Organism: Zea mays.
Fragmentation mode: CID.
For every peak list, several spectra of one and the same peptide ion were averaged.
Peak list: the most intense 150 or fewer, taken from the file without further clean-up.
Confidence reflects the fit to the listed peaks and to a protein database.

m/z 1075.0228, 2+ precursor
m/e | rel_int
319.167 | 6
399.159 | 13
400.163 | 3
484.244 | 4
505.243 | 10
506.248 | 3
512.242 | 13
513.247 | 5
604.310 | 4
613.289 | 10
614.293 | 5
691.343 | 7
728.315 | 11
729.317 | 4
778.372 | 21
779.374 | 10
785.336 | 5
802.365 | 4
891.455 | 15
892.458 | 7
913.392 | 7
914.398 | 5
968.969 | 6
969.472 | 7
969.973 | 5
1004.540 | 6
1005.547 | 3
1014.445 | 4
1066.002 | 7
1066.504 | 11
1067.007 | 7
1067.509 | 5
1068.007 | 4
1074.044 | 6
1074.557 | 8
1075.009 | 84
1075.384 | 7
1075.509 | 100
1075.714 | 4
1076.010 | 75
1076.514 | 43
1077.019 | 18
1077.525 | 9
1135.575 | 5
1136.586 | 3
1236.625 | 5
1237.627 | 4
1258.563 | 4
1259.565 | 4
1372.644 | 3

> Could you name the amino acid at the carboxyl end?
Arginine, R.

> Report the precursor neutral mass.
2148.031 Da, the result of (m/z minus 1.00728) times 2.

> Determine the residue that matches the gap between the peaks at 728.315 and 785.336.
Here the gap is 57.021, a match for glycine (G) with its residue mass of 57.021.

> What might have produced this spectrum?
DPWLTDGQTMIISSVWGSR
Match confidence: 0.99

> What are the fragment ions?
319.167: y3
399.159: b3
400.163: b3 iso1
484.244: a4
505.243: y4
506.248: y4 iso1
512.242: b4
513.247: b4 iso1
604.310: y5
613.289: b5
614.293: b5 iso1
691.343: y6
728.315: b6
729.317: b6 iso1
778.372: y7
779.374: y7 iso1
785.336: b7
891.455: y8
892.458: y8 iso1
913.392: b8
914.398: b8 iso1
968.969: y17++
969.472: y17++ iso1
969.973: y17++ iso2
1004.540: y9
1005.547: y9 iso1
1014.445: b9
1066.002: prec-H2O++
1066.504: prec-NH3++
1067.007: prec-NH3++ iso1
1067.509: prec-NH3++ iso2
1068.007: prec-NH3++ iso3
1075.009: prec++
1075.509: prec++ iso1
1076.010: prec++ iso2
1076.514: prec++ iso3
1135.575: y10
1136.586: y10 iso1
1236.625: y11
1237.627: y11 iso1
1258.563: b11
1259.565: b11 iso1

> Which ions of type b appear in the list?
b3, b4, b5, b6, b7, b8, b9 and b11.

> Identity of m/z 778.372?
Assignment for m/z 778.372: y7, i.e. the last 7 residues (SSVWGSR), charge 1+.

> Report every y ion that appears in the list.
y3, y4, y5, y6, y7, y8, y9, y10, y11 and y17.